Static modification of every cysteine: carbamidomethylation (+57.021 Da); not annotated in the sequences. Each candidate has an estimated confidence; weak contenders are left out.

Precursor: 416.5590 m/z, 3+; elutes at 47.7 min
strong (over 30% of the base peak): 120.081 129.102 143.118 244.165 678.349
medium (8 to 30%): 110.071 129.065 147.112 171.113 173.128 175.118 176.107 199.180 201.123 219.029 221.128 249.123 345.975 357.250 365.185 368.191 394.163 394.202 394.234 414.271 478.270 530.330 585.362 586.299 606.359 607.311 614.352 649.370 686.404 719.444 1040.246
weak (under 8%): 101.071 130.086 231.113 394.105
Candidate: GIAGASLAEIM[+15.9949]AK (prob. 0.99)
Modified residues: oxidation on M11
Molecular formula: C53H94N14O18S
Precursor error: -3.2 ppm
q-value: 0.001
Protein match: Large ribosomal subunit protein eL24 (G4VLF7)
Location: 81-93
Species: Schistosoma mansoni
Measured neutral mass: 1246.655 Da
Annotated peaks: 143.118 is a2, 129.102 is y1-H2O, 678.349 is y6, 614.352 is y6-CH4SO, 147.112 is y1, 478.270 is y4, 414.271 is y4-CH4SO, 365.185 is y3, 607.311 is y5, 171.113 is b2, 201.123 is y2-NH3, 130.086 is y1-NH3

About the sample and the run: Species of origin: Schistosoma mansoni. Dissected worm fragments were sonicated, denatured with RapiGest, reduced, alkylated and trypsin-digested; 700 ng of peptides per run were separated over a 90 min gradient on a Q Exactive HF in positive mode with Top16 DDA. Sample conditions: material: esophageal fragment of adult worm; time: adult, 45 days after mouse infection. Protease: trypsin. The spectra were recorded on Q Exactive HF.